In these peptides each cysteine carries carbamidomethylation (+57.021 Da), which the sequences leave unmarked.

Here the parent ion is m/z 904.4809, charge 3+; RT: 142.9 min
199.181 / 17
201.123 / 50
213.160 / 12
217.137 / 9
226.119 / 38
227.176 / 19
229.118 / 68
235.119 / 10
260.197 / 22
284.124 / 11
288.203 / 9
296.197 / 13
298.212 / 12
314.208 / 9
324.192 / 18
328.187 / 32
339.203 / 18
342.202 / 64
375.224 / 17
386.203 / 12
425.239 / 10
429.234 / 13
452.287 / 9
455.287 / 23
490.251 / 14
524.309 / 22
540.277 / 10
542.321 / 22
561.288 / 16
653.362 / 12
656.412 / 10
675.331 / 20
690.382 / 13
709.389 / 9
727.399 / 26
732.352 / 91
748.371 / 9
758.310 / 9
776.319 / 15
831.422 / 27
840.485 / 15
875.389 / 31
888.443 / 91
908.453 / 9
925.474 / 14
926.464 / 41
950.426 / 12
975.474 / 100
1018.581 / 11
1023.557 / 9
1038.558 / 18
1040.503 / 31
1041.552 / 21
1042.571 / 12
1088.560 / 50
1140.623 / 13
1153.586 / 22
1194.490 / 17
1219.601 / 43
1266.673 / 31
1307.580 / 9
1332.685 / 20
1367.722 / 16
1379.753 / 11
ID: EVILSGGAINSPQLLMLSGVGNADDLK [0.99]
PTMs: none
Molecular formula: C117H199N31O40S
Cleavages seen: 20 of 26
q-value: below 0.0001
Source protein: Choline dehydrogenase (chdh, A0A8P4KQV1)
Position in protein: 321-347
Peak labels: 199.181: internal IL-CO, 201.123: a2+, 213.160: internal VI, 226.119: internal PQ, 227.176: internal IL, 229.118: b2+, 260.197: y2+, 314.208: a3+, 324.192: b3-H2O+, 339.203: internal PQL, 342.202: b3+, 375.224: y3+, 386.203: internal AINS, 452.287: internal PQLL, 455.287: b4+, 490.251: y4+, 524.309: b5-H2O+, 542.321: b5+, 561.288: y5+, 675.331: y6+, 709.389: b8-H2O+, 727.399: b8+, 732.352: y7+, 831.422: y8+, 840.485: b9+, 888.443: y9+, 975.474: y10+, 1023.557: b11-H2O+, 1041.552: b11+, 1088.560: y11+, 1219.601: y12+, 1266.673: b13+, 1332.685: y13+, 1379.753: b14+

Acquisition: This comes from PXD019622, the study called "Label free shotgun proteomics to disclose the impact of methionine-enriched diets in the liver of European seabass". Organism(s): Dicentrarchus labrax. Conditions of this sample: material: liver; time: 85 days of feeding. The digest was prepared with trypsin. Instrument of acquisition: Q Exactive.